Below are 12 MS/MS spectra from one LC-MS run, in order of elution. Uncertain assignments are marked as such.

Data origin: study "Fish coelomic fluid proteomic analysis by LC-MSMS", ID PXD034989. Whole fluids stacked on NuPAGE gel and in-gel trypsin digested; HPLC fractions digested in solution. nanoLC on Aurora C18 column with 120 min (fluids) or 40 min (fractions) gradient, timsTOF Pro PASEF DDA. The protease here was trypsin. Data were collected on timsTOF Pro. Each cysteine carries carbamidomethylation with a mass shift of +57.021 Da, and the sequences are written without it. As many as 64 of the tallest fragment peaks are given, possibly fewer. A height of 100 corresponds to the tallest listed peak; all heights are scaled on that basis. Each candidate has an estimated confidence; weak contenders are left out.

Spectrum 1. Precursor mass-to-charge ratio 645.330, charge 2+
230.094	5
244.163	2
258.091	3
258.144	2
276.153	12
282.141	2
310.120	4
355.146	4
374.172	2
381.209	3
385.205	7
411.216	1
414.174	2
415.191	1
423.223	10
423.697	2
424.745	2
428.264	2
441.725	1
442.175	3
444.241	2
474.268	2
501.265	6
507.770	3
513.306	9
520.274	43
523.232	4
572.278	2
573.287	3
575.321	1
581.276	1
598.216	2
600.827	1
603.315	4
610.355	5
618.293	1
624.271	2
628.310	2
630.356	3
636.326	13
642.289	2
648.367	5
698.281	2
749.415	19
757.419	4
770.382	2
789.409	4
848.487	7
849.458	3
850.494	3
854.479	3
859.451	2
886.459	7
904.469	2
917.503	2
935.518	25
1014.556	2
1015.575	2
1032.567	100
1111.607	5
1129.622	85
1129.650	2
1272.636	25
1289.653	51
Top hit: CPPSVTKPFEK [0.99]
Modified residues: only the fixed ones
Explained intensity: 79%
Source protein: DBH-like monooxygenase protein 2 homolog (LOC113120504, A0A6P6RLI1)
Fragment assignments:
  230.094 a(2)
  258.091 b(2)
  258.144 y(2)-H2O
  276.153 y(2)
  355.146 b(3)
  374.172 internal PFE
  385.205 internal PSVT
  423.223 y(3)
  424.745 y(7)++
  442.175 b(4)
  474.268 internal TKPF
  520.274 y(4)
  523.232 b(5)-H2O
  572.278 b(10)++
  610.355 internal PPSVTK
  624.271 b(6)-H2O
  630.356 y(5)-H2O
  636.326 precursor-H2O++
  642.289 b(6)
  648.367 y(5)
  749.415 y(6)
  770.382 b(7)
  848.487 y(7)
  917.503 y(8)-H2O
  935.518 y(8)
  1014.556 y(9)-H2O
  1032.567 y(9)
  1111.607 y(10)-H2O
  1129.622 y(10)
  1289.653 precursor

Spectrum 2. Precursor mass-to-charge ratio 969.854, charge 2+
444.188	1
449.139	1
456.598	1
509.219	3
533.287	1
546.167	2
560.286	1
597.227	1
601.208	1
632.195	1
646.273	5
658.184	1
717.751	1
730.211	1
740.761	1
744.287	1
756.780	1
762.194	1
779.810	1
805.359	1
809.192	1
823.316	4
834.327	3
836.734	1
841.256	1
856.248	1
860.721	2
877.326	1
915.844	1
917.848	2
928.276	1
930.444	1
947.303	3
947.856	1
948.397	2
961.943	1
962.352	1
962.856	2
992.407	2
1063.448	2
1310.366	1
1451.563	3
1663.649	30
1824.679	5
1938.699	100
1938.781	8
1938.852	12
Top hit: DCPDGSDEASCVHMCAK [0.90]
Modified residues: only the fixed ones
Explained intensity: 69%
Fragment assignments:
  509.219 y(4)
  601.208 internal PDGSDE
  632.195 b(6)
  646.273 y(5)
  823.316 y(15)-H2O++
  947.303 b(9)
  992.407 y(8)
  1063.448 y(9)
  1451.563 y(13)
  1663.649 y(15)
  1938.699 precursor

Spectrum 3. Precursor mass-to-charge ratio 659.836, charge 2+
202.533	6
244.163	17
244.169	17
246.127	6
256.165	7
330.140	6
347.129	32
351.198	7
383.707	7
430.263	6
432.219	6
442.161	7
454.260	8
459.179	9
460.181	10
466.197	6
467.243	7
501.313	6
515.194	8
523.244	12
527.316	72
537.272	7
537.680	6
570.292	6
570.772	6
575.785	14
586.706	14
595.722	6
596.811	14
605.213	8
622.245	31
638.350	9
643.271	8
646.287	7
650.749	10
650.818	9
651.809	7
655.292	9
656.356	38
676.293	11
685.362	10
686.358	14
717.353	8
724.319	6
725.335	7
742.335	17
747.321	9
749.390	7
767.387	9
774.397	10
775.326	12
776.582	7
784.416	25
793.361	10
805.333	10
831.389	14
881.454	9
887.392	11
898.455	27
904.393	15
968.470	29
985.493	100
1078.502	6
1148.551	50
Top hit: AVYSNQEPSVPK [0.99]
Modified residues: none
Explained intensity: 46%
Fragment assignments:
  244.163 y(2)
  330.140 internal SNQ
  383.707 y(7)-H2O++
  430.263 y(4)
  459.179 internal SNQE
  527.316 y(5)
  638.350 y(6)-H2O
  656.356 y(6)
  767.387 y(7)-NH3
  775.326 b(7)-NH3
  784.416 y(7)
  898.455 y(8)
  968.470 y(9)-NH3
  985.493 y(9)
  1148.551 y(10)

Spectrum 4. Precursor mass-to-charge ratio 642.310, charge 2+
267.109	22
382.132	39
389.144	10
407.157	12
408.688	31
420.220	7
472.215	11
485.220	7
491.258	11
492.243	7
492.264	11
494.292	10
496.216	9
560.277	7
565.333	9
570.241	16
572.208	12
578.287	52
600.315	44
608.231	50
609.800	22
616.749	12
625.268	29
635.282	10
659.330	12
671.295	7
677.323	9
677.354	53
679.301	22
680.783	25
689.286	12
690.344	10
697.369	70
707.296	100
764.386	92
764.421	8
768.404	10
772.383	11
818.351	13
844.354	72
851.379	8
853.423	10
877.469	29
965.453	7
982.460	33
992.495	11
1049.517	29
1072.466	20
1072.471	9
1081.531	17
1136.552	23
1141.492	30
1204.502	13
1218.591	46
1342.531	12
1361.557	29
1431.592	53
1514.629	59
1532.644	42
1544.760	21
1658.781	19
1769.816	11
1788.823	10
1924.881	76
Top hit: FSGDLSVSAGSTR [0.99]
Modified residues: none
Explained intensity: 21%
Fragment assignments:
  389.144 b(4)-H2O
  407.157 b(4)
  420.220 y(4)
  491.258 y(5)
  560.277 y(6)-H2O
  578.287 y(6)
  677.354 y(7)
  764.386 y(8)
  877.469 y(9)
  992.495 y(10)
  1049.517 y(11)
  1136.552 y(12)
Likely interfering peptide: HEDPEVHVECQATFVK, 3+, precursor 642.30. Ions: b(2) 267.109, b(3) 382.132, y(4) 494.292, y(5) 565.333, b(5) 608.231, b(6) 707.296, b(7) 844.354, y(7) 853.423, y(8) 982.460, b(9) 1072.466, y(9) 1081.531, y(10) 1218.591, b(12) 1431.592, b(13) 1532.644, y(14) 1658.781

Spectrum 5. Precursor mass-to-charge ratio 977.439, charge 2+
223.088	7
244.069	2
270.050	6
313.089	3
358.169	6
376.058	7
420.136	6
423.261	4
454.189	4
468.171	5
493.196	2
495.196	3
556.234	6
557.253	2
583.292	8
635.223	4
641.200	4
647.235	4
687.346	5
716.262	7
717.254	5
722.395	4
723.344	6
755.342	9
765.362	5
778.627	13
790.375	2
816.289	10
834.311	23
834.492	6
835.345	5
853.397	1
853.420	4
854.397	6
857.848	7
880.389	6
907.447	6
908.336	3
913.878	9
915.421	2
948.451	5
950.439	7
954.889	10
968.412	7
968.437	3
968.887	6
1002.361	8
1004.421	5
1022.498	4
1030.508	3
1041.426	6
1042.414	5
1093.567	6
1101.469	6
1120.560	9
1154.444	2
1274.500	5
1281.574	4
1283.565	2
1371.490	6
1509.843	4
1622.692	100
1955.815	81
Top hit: VAQPADEAAPAVPDEPM(ox)ET [0.60]
Fragment assignments:
  493.196 y(4)
  816.289 y(7)-H2O
  834.311 y(7)
  853.397 b(9)
  950.439 b(10)
  968.437 precursor-H2O++
  1004.421 y(9)
  1101.469 y(10)
  1120.560 b(12)

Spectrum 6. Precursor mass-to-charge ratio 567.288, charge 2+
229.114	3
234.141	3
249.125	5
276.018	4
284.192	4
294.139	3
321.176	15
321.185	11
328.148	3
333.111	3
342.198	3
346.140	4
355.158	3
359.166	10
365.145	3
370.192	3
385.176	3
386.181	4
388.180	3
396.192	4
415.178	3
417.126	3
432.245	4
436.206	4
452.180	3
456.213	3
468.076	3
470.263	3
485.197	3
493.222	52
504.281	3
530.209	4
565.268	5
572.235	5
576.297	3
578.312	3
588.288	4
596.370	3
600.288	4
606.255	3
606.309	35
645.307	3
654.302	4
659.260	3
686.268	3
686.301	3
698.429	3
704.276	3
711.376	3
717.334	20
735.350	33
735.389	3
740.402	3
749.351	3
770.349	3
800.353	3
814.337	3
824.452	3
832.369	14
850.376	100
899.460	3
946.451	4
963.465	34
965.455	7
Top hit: GLLDELGDSSK [0.99]
Modified residues: none
Explained intensity: 65%
Fragment assignments:
  234.141 y(2)
  284.192 b(3)
  321.176 y(3)
  415.178 internal DELG
  436.206 y(4)
  493.222 y(5)
  588.288 y(6)-H2O
  606.309 y(6)
  717.334 y(7)-H2O
  735.350 y(7)
  832.369 y(8)-H2O
  850.376 y(8)
  946.451 y(9)-NH3
  963.465 y(9)

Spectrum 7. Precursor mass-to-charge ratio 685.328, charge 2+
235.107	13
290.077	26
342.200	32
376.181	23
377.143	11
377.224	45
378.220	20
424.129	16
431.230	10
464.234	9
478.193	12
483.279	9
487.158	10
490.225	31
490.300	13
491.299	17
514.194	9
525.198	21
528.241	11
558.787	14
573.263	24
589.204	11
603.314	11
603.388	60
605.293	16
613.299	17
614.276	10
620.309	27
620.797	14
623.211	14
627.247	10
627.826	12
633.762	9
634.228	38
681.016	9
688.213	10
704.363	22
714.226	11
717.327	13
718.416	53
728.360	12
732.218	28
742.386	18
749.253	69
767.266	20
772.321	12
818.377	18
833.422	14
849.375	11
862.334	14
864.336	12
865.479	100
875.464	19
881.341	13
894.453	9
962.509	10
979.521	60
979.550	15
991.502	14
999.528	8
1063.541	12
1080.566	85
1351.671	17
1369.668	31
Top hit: ECTNFDLIMVK [0.99]
Modified residues: only the fixed ones
Explained intensity: 54%
Fragment assignments:
  290.077 b(2)
  342.200 internal DLI
  376.181 internal FDL
  377.143 internal NFD
  377.224 y(3)
  478.193 internal TNFD
  487.158 b(4)-H2O
  490.225 internal NFDL
  490.300 y(4)
  603.388 y(5)
  620.797 y(10)++
  634.228 b(5)-H2O
  718.416 y(6)
  749.253 b(6)-H2O
  767.266 b(6)
  862.334 b(7)-H2O
  865.479 y(7)
  962.509 y(8)-NH3
  979.521 y(8)
  1063.541 y(9)-NH3
  1080.566 y(9)

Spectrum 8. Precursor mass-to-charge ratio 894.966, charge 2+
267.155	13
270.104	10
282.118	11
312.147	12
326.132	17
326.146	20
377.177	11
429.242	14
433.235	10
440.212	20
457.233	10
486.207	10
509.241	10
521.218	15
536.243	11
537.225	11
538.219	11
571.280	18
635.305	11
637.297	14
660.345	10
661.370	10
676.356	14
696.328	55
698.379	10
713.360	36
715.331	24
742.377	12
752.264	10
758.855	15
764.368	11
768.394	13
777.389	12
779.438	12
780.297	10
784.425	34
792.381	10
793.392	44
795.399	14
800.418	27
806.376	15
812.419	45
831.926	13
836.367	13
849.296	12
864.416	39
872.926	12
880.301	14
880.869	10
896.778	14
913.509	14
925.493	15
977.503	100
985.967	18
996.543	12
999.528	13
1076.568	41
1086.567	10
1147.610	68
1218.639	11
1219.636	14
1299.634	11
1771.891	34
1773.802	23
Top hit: GATNINAAVLAGVDM(ox)ISR [0.90]
Modified residues: oxidation on M15
Explained intensity: 55%
Source protein: Inter-alpha-trypsin inhibitor heavy chain H3-like (LOC113055482, A0A6P6KZC9)
Fragment assignments:
  326.146 b(4)-H2O
  429.242 a(5)
  440.212 b(5)-NH3
  457.233 b(5)
  571.280 b(6)
  637.297 y(5)
  696.328 b(8)-NH3
  713.360 b(8)
  784.425 a(9)
  793.392 y(7)
  795.399 b(9)-NH3
  800.418 y(8)-CH4SO
  812.419 b(9)
  864.416 y(8)
  913.509 y(9)-CH4SO
  925.493 b(10)
  977.503 y(9)
  996.543 b(11)
  1076.568 y(10)
  1147.610 y(11)
  1218.639 y(12)
  1219.636 y(12) 13C

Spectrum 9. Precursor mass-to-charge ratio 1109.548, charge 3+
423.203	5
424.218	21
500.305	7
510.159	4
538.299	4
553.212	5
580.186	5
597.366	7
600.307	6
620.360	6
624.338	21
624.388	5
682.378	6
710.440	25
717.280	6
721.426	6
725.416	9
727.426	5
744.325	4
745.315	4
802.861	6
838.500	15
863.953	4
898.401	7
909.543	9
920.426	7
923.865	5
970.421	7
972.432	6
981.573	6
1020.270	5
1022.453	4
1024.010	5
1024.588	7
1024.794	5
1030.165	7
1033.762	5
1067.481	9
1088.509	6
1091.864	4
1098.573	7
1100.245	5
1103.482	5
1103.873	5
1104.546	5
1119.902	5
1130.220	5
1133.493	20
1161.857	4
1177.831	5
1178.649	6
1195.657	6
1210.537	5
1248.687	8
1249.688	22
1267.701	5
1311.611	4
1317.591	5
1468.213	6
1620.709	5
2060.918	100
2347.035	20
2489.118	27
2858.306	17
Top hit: IEIIQLQAAQSAPQQSTSDAIYDCASLYNK [0.90]
Modified residues: only the fixed ones
Explained intensity: 60%
Source protein: Angiopoietin-related protein 7 (LOC113107855, A0A6P6Q046)
Fragment assignments:
  424.218 y(3)
  510.159 internal YDCA
  597.366 b(5)
  624.338 y(5)
  710.440 b(6)
  838.500 b(7)
  909.543 b(8)
  970.421 y(8)
  1022.453 y(18)-NH3++
  1103.873 precursor-NH3+++
  1133.493 y(9)
  1178.649 b(11)-NH3
  1195.657 b(11)
  1248.687 b(12)-H2O
  1249.688 b(12)-NH3
  1317.591 y(11)
  1620.709 y(14)
  2060.918 y(18)
  2347.035 y(21)
  2489.118 y(23)
  2858.306 y(26)

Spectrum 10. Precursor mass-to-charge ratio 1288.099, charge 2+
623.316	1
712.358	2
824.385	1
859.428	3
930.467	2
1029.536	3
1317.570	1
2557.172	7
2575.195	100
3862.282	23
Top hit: GVQDALQFAVTQYNSESNDAYVR [0.90]
Modified residues: none
Explained intensity: 79%
Source protein: Cystatin-like (LOC113112610, A0A6P6QP77)
Fragment assignments:
  623.316 y(5)
  712.358 b(7)
  824.385 y(7)
  859.428 b(8)
  930.467 b(9)
  1029.536 b(10)
  1317.570 y(11)
  2575.195 precursor

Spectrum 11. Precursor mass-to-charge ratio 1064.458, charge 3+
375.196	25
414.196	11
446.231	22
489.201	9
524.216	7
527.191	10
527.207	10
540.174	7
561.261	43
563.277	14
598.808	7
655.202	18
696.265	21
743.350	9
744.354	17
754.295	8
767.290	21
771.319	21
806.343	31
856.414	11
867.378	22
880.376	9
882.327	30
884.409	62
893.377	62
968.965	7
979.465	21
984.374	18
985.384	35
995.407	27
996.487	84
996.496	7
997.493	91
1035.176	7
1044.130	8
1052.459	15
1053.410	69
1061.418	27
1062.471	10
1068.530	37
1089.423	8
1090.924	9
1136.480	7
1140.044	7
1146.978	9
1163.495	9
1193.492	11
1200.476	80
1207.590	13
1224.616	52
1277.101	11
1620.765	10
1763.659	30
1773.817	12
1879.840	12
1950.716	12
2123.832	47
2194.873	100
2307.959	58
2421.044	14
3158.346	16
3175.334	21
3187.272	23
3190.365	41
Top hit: QVDAGGDQIIAGVNM(ox)YDDIFCSNMDANNK [0.90]
Modified residues: oxidation on M15
Explained intensity: 59%
Fragment assignments:
  375.196 y(3)
  414.196 b(4)
  446.231 y(4)
  524.216 internal VNM(ox)Y
  527.207 y(9)++
  540.174 internal NM(ox)YD
  561.261 y(5)
  754.295 b(8)-NH3
  771.319 b(8)
  806.343 y(7)
  856.414 a(9)
  867.378 b(9)-NH3
  884.409 b(9)
  893.377 y(8)
  984.374 y(16)++
  997.493 b(10)
  1053.410 y(9)
  1068.530 b(11)
  1089.423 y(19)-NH3++
  1200.476 y(10)
  1207.590 b(13)-NH3
  1224.616 b(13)
  1950.716 y(16)-NH3
  2123.832 y(18)
  2194.873 y(19)
  2307.959 y(20)
  2421.044 y(21)

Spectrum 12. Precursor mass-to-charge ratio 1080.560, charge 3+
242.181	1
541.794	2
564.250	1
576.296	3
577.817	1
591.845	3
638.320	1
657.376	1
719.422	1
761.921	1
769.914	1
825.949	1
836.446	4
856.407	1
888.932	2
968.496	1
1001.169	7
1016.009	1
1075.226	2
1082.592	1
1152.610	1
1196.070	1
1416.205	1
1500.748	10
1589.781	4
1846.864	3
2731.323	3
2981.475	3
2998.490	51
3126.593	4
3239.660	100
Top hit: IKPAVETLDELLAAGEAGTYDFVFIDADKK [0.90]
Modified residues: none
Explained intensity: 87%
Source protein: Catechol O-methyltransferase domain-containing protein 1 (LOC113057174, A0A6P6L6G7)
Fragment assignments:
  541.794 y(9)++
  576.296 y(5)
  825.949 b(16)++
  836.446 y(7)
  1016.009 y(19)++
  1082.592 y(9)
  1500.748 y(13)-H2O
  1589.781 y(14)
  1846.864 y(17)
  2731.323 y(25)
  2981.475 y(28)-NH3
  2998.490 y(28)
  3126.593 y(29)
  3239.660 precursor